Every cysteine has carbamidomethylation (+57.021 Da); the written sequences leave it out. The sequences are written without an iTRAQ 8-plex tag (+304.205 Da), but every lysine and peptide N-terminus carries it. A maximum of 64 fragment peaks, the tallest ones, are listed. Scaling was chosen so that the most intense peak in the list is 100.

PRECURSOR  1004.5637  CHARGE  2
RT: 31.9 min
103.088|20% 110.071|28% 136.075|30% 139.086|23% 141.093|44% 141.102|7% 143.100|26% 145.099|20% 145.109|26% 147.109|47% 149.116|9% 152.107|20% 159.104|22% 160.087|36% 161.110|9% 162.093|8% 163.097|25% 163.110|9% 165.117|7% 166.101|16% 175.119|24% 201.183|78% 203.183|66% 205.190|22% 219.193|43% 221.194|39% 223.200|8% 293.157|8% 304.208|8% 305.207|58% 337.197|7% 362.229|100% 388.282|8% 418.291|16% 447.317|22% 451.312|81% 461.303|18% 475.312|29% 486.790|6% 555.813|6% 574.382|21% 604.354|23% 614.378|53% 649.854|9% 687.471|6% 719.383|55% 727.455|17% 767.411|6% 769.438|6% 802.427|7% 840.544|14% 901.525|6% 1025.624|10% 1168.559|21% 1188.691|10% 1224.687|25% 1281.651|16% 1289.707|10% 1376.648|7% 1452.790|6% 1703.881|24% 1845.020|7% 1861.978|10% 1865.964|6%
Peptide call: GIEDTYGQLIYK
Confidence: 0.99
Modifications: only the fixed ones | Elemental formula: C78[13C]14H146N20[15N]2O27 | Calculated mass: 2007.1138 Da | Protein's organism: Microcystis aeruginosa | Precursor neutral mass: 2007.113 Da
Peak annotations: {"Y immonium": 136.075, "b1": 362.229, "a2": 447.317, "y1": 451.312, "b2": 475.312, "b3": 604.354, "y2": 614.378, "b4": 719.383, "y3": 727.455, "y10²⁺": 767.411, "b5-H2O": 802.427, "y4": 840.544, "y6": 1025.624, "b8": 1168.559, "y7": 1188.691, "b9": 1281.651, "y8": 1289.707}

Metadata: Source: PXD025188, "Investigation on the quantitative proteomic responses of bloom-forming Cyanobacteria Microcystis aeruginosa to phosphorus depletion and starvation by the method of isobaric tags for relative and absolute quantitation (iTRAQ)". Sample species: Microcystis aeruginosa. Experimental condition: strain: FACHB-905; material: cells; medium: BG-11 with varied phosphorus; time: 7 days; mixed conditions: phosphorus 5.4 mg/L (2 replicates), 0.054 mg/L (3 replicates), 0 mg/L (3 replicates); fraction: SCX fraction 10. The protease used was trypsin. Which instrument and fragmentation? Q Exactive HF and HCD.